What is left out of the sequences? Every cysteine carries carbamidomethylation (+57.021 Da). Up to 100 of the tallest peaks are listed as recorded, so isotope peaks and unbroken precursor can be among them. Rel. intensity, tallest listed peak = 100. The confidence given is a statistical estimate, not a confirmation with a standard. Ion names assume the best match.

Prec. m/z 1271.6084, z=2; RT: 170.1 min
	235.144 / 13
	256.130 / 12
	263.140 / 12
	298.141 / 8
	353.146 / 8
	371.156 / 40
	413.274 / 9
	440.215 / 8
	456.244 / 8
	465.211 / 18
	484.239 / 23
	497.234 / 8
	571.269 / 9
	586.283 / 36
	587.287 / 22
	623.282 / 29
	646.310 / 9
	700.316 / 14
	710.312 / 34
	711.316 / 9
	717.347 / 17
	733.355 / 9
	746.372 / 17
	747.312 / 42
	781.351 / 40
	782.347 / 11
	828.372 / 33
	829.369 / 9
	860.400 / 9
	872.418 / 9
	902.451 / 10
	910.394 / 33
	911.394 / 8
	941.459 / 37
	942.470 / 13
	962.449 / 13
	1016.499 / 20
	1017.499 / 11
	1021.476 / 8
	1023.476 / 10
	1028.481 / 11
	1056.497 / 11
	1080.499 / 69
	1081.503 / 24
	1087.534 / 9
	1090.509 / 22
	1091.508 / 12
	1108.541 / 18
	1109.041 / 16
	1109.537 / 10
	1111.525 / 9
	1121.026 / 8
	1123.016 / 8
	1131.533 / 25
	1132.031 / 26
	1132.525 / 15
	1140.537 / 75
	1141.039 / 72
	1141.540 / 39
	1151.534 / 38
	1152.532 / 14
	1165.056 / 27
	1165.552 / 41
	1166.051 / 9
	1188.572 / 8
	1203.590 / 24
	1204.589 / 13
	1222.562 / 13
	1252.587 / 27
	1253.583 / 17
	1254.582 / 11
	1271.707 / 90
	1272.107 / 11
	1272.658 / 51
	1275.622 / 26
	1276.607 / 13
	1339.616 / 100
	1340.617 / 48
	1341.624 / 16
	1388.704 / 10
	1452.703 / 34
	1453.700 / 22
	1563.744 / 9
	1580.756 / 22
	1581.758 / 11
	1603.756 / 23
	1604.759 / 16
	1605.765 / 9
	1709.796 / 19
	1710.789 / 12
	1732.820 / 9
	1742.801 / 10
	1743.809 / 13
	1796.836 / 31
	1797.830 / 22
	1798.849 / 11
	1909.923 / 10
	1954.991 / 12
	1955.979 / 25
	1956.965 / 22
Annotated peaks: nothing assigned
Likeliest peptide: no reliable match
Precursor neutral mass: 2541.202 Da

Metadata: Sample conditions: organism: Synechococcus; treatment: cyanophage infection. The proteins had been digested by trypsin. Mass spectrometer: Q Exactive. Fragmentation method: HCD.